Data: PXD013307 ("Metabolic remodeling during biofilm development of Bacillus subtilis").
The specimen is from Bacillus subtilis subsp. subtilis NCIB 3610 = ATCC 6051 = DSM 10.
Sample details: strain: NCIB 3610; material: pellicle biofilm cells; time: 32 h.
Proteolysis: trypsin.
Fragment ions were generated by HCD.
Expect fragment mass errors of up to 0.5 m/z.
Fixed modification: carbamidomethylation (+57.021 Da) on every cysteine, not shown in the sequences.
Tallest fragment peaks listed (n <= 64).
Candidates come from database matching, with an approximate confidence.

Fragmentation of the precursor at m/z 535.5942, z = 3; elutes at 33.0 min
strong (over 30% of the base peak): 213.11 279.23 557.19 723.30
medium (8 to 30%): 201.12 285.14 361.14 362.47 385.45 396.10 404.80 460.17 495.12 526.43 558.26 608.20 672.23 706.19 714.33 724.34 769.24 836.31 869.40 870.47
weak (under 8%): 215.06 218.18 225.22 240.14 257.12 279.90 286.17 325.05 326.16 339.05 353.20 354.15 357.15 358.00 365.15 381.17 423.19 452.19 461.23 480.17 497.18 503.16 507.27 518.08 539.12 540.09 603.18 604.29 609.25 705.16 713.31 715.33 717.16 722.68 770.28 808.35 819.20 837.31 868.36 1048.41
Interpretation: DLNHQDLPDPVADR [99%]
Modified residues: none; Elemental formula: C67H105N21O25; Theoretical neutral mass: 1603.7590 Da; Share of listed intensity explained: 61%; Source protein: Serine acetyltransferase (cysE, Q06750); Location: 179-192; Protein's organism: Bacillus subtilis; Residues the ladder does not order: D1-H4, A12-R14
Assignments: 557.19 (y5+) | 723.30 (b6+) | 279.23 (y5++) | 836.31 (b7+) | 361.14 (y3+) | 769.24 (y7+) | 460.17 (y4+) | 558.26 (y5+ 13C) | 385.45 (y7++) | 201.12 (a2+) | 724.34 (b6+ 13C) | 672.23 (y6+) | 362.47 (b6++) | 608.20 (b5+) | 706.19 (b6-NH3+) | 480.17 (b4+) | 837.31 (b7+ 13C) | 1048.41 (b9+) | 770.28 (y7+ 13C) | 452.19 (a4+) | 461.23 (y4+ 13C) | 325.05 (b3-H2O+) | 609.25 (b5+ 13C)